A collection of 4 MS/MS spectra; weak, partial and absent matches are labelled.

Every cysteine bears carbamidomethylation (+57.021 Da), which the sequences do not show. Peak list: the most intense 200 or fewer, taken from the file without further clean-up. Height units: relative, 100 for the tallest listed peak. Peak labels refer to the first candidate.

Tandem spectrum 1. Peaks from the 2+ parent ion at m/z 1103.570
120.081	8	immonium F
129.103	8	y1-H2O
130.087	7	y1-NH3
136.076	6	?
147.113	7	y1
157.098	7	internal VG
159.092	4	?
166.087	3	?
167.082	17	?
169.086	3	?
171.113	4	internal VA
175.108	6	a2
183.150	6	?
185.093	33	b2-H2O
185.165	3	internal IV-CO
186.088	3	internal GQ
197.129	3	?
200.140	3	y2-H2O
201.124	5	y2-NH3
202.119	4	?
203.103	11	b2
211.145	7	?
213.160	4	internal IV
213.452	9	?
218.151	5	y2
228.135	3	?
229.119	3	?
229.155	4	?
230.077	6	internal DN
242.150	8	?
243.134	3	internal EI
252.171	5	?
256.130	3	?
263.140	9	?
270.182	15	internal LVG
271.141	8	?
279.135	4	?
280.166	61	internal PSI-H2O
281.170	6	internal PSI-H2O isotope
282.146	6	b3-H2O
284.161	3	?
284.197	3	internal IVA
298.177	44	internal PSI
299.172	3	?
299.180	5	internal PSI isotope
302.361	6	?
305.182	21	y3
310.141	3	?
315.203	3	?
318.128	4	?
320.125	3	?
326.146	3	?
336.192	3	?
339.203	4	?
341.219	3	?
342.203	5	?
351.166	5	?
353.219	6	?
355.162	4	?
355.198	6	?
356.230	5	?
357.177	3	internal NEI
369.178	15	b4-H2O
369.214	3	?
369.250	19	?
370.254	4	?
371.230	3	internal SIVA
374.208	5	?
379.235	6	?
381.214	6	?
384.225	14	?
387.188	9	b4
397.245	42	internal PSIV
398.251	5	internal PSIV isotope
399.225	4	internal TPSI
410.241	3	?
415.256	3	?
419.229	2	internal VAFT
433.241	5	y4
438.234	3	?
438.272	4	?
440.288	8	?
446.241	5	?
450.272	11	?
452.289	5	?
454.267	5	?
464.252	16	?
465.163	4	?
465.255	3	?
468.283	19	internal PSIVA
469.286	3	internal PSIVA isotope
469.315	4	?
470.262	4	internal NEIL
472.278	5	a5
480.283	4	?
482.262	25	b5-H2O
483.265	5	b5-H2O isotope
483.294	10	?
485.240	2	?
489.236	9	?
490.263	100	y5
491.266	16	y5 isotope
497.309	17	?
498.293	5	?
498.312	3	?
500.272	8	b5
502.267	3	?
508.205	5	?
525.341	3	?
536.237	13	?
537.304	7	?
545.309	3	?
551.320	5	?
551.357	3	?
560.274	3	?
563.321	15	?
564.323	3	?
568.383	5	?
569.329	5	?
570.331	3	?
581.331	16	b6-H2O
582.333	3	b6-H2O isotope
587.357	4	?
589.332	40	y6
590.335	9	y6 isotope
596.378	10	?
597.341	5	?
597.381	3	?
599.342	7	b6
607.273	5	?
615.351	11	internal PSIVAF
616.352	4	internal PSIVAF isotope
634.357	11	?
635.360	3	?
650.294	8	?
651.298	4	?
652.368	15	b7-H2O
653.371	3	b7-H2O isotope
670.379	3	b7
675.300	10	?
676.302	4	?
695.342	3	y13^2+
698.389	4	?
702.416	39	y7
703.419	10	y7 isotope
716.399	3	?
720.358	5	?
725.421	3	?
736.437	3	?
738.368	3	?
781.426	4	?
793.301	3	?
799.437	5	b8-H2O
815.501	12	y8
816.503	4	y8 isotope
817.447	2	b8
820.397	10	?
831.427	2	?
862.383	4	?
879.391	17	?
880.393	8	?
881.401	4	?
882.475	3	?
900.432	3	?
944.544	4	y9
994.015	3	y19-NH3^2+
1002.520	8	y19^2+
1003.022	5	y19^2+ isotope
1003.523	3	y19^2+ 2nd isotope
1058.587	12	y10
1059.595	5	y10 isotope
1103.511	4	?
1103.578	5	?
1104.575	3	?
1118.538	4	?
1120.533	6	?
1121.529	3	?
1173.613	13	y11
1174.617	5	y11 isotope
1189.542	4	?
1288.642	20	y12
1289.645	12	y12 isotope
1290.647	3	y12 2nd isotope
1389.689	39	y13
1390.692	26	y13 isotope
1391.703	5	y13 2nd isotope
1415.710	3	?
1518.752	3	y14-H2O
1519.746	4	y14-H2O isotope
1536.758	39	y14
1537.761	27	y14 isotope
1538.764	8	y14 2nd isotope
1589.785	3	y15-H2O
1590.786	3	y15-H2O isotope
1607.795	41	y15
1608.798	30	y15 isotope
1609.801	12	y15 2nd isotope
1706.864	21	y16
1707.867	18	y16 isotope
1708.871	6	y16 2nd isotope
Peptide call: TTPSIVAFTDDNEILVGQSAK, 99%
PTMs: none
Backbone bonds with an ion: 18 of 20
Observed mass: 2205.125 Da

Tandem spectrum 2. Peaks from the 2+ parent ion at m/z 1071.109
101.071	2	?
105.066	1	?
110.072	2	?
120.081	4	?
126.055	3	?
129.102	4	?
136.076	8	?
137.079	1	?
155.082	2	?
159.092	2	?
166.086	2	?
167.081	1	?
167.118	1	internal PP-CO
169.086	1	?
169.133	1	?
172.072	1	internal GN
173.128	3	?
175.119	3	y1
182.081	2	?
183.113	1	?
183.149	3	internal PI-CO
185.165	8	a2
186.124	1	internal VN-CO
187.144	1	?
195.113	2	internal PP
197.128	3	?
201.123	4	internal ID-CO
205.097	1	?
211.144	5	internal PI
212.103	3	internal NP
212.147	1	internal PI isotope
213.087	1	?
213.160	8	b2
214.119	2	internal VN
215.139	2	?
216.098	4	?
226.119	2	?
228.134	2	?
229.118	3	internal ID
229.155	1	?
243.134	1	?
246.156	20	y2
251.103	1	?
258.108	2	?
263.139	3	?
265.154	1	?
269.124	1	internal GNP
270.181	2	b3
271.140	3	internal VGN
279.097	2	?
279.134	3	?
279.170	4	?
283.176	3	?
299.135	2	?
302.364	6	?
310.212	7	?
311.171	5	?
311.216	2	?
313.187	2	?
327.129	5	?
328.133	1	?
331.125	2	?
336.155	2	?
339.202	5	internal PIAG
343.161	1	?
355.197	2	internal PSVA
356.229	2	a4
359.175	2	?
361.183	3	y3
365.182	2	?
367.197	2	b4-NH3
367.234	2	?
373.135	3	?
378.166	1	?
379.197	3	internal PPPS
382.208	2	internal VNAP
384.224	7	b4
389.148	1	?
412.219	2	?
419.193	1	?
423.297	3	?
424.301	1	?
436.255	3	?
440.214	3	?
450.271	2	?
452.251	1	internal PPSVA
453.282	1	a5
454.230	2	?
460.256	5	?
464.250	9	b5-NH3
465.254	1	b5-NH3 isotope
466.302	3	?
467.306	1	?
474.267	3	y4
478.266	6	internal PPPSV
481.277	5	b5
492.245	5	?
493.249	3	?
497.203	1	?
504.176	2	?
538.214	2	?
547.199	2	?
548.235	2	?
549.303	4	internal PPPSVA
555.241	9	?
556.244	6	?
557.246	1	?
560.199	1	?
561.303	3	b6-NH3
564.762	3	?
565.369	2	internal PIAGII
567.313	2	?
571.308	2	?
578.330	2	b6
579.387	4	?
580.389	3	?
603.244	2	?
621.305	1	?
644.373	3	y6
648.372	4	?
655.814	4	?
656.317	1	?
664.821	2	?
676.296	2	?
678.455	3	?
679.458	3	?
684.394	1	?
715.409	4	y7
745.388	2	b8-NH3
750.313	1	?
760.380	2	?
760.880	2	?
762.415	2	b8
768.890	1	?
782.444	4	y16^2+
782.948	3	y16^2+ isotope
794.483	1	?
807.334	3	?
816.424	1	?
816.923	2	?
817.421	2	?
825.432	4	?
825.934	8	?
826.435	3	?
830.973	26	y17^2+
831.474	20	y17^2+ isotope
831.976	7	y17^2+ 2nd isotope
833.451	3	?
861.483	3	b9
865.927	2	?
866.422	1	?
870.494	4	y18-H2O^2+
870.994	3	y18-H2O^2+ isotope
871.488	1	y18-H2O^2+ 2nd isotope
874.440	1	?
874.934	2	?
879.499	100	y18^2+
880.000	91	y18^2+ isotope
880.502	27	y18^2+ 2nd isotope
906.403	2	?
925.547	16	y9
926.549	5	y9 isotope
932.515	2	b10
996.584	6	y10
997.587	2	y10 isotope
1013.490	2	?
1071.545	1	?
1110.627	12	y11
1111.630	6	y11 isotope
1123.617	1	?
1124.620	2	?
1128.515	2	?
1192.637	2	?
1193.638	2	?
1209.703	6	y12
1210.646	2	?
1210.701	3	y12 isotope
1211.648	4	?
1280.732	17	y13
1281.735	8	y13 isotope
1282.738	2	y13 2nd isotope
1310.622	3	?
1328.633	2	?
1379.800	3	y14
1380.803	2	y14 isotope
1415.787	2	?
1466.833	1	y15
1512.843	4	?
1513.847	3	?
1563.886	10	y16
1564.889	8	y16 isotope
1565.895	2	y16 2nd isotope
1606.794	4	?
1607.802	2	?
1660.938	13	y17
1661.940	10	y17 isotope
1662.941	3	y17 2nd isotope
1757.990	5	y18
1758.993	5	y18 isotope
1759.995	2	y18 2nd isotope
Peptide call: LVGNPPPSVAVNAPIAGIIDAR, 99%
PTMs: none
Backbone bonds with an ion: 18 of 21
Observed mass: 2140.203 Da

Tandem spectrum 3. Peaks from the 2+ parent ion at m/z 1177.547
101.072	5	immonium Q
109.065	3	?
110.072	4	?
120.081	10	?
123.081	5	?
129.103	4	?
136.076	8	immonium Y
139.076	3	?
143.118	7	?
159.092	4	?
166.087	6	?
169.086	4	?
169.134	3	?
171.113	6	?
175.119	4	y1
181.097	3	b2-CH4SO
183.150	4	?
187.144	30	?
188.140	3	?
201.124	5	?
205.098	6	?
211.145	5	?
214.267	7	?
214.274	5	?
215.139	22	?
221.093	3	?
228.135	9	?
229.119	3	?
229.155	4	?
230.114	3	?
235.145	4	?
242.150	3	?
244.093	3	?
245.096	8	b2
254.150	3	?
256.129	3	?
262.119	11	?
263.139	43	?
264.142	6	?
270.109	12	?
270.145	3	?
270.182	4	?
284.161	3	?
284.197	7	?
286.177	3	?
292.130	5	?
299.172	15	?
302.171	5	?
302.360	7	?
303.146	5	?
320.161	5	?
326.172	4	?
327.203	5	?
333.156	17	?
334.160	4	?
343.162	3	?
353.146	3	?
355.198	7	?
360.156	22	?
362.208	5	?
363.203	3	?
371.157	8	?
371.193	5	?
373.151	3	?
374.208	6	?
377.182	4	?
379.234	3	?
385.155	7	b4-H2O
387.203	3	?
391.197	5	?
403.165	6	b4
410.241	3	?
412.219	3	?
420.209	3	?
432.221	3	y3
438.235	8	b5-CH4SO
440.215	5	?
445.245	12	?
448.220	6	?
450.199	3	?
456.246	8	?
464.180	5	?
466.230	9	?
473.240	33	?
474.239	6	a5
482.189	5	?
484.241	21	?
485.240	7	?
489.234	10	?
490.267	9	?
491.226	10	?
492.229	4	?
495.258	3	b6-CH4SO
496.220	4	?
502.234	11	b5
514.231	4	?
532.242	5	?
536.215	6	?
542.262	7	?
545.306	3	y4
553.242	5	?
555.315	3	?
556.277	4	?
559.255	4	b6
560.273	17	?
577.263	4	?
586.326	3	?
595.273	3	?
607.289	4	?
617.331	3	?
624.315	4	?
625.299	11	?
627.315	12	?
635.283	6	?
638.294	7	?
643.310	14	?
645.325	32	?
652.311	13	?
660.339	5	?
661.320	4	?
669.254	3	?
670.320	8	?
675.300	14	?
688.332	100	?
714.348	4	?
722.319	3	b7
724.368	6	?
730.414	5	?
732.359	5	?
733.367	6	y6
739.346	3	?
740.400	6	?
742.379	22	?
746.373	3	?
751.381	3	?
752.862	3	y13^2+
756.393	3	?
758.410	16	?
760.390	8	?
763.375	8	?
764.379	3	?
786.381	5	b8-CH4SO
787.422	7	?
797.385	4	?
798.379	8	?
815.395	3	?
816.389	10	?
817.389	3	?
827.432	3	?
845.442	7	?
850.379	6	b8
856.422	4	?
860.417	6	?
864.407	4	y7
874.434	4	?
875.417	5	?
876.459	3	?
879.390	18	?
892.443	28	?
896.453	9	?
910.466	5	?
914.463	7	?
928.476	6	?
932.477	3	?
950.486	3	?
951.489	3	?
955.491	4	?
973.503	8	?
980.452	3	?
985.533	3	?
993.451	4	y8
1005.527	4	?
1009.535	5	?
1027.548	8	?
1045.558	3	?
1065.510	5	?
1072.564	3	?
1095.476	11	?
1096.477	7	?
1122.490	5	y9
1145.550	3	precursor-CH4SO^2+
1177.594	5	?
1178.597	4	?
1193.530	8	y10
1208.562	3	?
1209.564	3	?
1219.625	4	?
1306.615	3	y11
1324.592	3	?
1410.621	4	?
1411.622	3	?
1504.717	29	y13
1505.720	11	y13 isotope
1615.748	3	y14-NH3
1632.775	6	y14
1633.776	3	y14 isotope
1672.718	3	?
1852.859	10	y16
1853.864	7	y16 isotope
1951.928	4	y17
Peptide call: M(ox)PSAVGYQPTLAEEMGMLQER, 90%
PTMs: oxidation on M1
Backbone bonds with an ion: 15 of 20
Observed mass: 2353.079 Da

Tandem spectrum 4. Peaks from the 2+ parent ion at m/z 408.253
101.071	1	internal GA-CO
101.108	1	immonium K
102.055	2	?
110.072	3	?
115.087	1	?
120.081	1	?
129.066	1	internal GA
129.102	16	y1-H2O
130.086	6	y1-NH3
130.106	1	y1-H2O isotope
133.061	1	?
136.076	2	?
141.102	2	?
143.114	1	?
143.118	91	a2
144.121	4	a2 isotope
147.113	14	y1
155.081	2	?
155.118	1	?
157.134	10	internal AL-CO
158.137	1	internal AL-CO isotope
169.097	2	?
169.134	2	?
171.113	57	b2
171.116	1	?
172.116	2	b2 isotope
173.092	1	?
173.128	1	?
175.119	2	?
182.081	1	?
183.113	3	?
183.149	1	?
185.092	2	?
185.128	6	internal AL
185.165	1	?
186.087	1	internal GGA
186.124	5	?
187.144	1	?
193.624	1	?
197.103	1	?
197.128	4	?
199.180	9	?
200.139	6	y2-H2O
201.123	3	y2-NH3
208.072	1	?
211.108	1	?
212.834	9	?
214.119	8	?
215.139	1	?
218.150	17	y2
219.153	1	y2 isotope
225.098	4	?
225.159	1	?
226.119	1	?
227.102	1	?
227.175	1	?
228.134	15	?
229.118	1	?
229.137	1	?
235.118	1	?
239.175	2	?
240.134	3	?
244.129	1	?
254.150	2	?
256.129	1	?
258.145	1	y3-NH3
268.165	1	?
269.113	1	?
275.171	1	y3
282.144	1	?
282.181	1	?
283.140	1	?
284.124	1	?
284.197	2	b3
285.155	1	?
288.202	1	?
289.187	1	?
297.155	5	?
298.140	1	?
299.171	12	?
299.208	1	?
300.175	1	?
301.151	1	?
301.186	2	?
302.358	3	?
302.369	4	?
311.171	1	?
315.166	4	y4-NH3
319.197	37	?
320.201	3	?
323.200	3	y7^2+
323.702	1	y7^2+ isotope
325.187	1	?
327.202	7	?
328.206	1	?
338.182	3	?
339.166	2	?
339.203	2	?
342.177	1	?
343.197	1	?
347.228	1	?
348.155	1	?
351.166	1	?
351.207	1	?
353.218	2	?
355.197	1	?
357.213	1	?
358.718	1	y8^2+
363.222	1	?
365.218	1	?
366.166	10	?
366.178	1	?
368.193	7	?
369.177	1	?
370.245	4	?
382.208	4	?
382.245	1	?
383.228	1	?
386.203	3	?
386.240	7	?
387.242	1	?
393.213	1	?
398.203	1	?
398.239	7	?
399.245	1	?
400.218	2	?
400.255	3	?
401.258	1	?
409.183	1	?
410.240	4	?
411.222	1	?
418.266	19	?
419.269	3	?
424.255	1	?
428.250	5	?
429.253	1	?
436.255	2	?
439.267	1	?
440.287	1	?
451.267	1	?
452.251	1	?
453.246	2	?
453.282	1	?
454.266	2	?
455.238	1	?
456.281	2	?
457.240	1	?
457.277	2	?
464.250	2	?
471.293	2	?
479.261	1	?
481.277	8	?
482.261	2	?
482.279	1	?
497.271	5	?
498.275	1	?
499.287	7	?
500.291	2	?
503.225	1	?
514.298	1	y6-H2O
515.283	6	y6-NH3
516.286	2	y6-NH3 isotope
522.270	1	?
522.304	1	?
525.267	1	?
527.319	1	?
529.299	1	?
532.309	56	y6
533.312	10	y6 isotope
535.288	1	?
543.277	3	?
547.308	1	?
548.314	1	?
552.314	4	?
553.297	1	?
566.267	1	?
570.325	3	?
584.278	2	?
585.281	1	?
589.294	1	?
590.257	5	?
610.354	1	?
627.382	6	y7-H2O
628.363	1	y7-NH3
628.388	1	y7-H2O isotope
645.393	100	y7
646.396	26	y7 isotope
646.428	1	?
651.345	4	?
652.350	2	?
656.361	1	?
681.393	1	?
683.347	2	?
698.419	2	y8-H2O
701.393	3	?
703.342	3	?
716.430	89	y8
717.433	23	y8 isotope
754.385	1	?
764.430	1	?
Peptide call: VALVTGGAK, 75%
Observed mass: 814.491 Da
Apparently also in the isolation window: QINLAVENGHK, charge 3, m/z 408.22; its peaks: 455.238 is y4, 584.278 is y5, 683.347 is y6, 754.385 is y7

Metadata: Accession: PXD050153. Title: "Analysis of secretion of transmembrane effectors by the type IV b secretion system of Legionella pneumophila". The sample comes from Legionella pneumophila. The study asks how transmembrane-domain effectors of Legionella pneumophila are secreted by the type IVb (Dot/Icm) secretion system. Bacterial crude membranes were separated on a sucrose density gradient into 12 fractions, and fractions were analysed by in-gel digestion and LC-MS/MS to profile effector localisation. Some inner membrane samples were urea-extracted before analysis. Sucrose gradient membrane fractionation into 12 fractions, optional 8 M urea extraction, SDS-PAGE, in-gel trypsin/chymotrypsin digestion; Easy-nLC 1200 reversed phase 57 or 87 min gradient, Q Exactive HF data-dependent HCD. Protein digestion was performed with trypsin. Which fragmentation method? HCD.